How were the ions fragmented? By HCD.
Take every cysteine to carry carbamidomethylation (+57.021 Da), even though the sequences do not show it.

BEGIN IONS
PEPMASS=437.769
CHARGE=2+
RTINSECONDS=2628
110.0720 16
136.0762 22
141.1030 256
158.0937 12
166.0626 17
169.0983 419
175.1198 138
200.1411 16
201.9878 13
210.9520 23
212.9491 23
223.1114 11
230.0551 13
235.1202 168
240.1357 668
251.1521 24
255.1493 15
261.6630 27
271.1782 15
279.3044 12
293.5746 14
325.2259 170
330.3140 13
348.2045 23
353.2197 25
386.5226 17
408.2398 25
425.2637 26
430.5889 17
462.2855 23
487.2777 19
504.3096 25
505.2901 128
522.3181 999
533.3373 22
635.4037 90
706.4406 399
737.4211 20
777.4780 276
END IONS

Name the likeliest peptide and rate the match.
PAAIPHLR
Certainty: 99%

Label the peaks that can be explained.
175.1198: y_1; 425.2637: y_3; 522.3181: y_4; 261.6630: y_4++; 635.4037: y_5; 706.4406: y_6; 777.4780: y_7; 169.0983: b_2; 240.1357: b_3; 353.2197: b_4; 158.0937: y_1-NH3; 271.1782: y_2-NH3; 408.2398: y_3-NH3; 504.3096: y_4-H2O; 505.2901: y_4-NH3; 141.1030: a_2; 325.2259: a_4; 235.1202: internal-PH; 251.1521: internal-HL; 348.2045: internal-IPH; 110.0720: imm H

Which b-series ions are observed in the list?
b2, b3 and b4.

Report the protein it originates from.
Metal-response element-binding transcription factor 2 (MTF2, Q9Y483), residues 490 to 497.

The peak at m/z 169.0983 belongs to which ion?
The ion at m/z 169.0983 is b_2, corresponding to the first 2 residues (PA), charge 1+.